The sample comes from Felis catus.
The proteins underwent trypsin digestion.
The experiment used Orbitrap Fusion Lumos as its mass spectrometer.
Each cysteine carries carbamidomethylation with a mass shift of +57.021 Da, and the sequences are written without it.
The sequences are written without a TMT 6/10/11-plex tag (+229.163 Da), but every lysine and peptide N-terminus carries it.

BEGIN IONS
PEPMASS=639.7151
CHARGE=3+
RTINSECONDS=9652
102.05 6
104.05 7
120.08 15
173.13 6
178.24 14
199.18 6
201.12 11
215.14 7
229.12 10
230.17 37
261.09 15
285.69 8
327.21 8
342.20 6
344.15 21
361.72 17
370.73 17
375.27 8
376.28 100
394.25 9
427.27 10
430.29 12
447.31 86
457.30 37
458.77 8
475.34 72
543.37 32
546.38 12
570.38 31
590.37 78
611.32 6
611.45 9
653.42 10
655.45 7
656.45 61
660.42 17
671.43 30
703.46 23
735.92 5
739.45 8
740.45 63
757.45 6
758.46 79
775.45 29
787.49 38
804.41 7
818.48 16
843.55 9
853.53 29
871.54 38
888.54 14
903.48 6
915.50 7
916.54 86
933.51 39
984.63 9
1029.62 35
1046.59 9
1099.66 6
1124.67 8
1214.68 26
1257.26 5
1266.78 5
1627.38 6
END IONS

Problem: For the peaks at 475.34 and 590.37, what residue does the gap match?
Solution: Observed difference: 115.03. Matching residue: aspartate (D). Residue mass: 115.03.

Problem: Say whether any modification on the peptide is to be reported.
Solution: Negative.

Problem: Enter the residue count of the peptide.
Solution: 13 residues in total.

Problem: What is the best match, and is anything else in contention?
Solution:
1) NIITSIIDDLDVK: 0.99

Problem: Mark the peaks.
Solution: internal SI-28 = 173.13; internal SI = 201.12; internal IT = 215.14; internal ID = 229.12; whole tag = 230.17; internal IID = 342.20; internal IDD = 344.15; y1 = 376.28; b2 = 457.30; y2 = 475.34; b3 = 570.38; y3 = 590.37; b4-18 = 653.42; b4 = 671.43; y4 = 703.46; b5-18 = 740.45; b5 = 758.46; y5 = 818.48; a6 = 843.55; b6-18 = 853.53; b6 = 871.54; y6-18 = 915.50; y6 = 933.51; b7 = 984.63; y7 = 1046.59; b8 = 1099.66; b9 = 1214.68

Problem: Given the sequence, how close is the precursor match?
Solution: The theoretical value, m/z 639.7151, yields a relative error of -0.1 ppm.